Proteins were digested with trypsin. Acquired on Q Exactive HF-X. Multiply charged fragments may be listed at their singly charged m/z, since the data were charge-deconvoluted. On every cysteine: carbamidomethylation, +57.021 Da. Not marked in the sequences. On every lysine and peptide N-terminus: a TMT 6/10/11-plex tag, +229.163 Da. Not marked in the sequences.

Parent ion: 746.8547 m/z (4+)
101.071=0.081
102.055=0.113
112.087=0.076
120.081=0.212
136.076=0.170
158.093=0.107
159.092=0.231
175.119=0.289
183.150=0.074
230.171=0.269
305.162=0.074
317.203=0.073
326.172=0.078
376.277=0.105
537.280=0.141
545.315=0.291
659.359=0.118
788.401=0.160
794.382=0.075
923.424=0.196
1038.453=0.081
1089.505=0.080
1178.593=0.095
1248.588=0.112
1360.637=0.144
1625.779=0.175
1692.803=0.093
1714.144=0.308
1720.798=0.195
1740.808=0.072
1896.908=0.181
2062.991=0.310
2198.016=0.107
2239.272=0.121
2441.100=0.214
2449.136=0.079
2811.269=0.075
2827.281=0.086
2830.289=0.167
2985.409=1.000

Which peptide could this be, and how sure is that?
{"SLDNEWDRDYGRPLDEQESQFR": "99%"}

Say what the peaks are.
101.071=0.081 imm Q
102.055=0.113 imm E
112.087=0.076 imm R-NH3
120.081=0.212 imm F
136.076=0.170 imm Y
158.093=0.107 y1-NH3
159.092=0.231 imm W
175.119=0.289 y1
183.150=0.074 unknown
230.171=0.269 cleaved tag
305.162=0.074 y2-NH3
317.203=0.073 b1
326.172=0.078 int. PLD
376.277=0.105 unknown
537.280=0.141 y4
545.315=0.291 b3
659.359=0.118 b4
788.401=0.160 b5
794.382=0.075 y6
923.424=0.196 y7
1038.453=0.081 y8
1089.505=0.080 b7
1178.593=0.095 unknown
1248.588=0.112 y10
1360.637=0.144 b9
1625.779=0.175 unknown
1692.803=0.093 unknown
1714.144=0.308 unknown
1720.798=0.195 unknown
1740.808=0.072 unknown
1896.908=0.181 unknown
2062.991=0.310 unknown
2198.016=0.107 unknown
2239.272=0.121 unknown
2441.100=0.214 unknown
2449.136=0.079 unknown
2811.269=0.075 unknown
2827.281=0.086 unknown
2830.289=0.167 unknown
2985.409=1.000 unknown

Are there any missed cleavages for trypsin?
Yes, 1; the enzyme did not cut after R8.

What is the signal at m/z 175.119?
The peak at m/z 175.119 belongs to y1, i.e. the last residue (R), charge 1+.

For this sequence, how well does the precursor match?
Since the calculated m/z is 746.8548, the error works out to -0.1 ppm.

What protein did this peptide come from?
YLP motif-containing protein 1 (YLPM1, P49750), residues 1303 to 1324.